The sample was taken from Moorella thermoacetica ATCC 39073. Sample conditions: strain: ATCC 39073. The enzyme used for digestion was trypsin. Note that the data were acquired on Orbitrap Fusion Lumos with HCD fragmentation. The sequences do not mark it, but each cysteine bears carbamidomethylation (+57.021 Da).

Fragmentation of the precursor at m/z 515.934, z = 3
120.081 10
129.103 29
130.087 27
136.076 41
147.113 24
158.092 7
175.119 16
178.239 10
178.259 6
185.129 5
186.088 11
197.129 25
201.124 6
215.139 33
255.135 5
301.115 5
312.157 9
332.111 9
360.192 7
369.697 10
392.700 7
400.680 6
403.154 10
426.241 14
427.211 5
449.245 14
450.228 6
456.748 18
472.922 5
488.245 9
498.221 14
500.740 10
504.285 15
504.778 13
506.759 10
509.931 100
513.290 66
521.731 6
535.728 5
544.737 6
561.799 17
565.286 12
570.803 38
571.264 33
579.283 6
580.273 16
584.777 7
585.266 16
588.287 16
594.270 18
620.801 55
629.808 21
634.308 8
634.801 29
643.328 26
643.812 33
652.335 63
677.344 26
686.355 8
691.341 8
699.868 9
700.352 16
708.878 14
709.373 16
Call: none found
Observed mass: 1544.780 Da